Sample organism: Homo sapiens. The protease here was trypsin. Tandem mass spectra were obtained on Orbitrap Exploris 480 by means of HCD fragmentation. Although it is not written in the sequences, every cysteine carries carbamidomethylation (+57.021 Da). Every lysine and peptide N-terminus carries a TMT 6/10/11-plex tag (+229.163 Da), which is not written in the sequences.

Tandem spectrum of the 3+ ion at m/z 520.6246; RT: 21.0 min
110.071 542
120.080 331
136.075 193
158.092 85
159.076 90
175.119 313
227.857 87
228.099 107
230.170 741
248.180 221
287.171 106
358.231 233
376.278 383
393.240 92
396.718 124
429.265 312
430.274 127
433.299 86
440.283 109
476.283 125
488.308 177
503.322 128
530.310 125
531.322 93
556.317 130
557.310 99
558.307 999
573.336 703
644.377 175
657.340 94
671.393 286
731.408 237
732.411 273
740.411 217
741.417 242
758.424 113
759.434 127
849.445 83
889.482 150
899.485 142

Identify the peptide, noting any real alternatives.
QAEISASAPTSLR
ID confidence: almost certain, 99%

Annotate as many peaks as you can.
m/z 158.092: y1-NH3
m/z 159.076: int. SA
m/z 175.119: y1
m/z 230.170: intact tag
m/z 287.171: y5(2+)
m/z 358.231: b1
m/z 429.265: b2
m/z 476.283: y4
m/z 530.310: a3
m/z 556.317: y5-NH3
m/z 558.307: b3
m/z 573.336: y5
m/z 644.377: y6
m/z 671.393: b4
m/z 731.408: y7
m/z 740.411: b5-H2O
m/z 758.424: b5
m/z 889.482: y9

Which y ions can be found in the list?
y1, y4, y5, y6, y7 and y9.

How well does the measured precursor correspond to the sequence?
Calculation gives m/z 520.6245, hence an error of +0.1 ppm.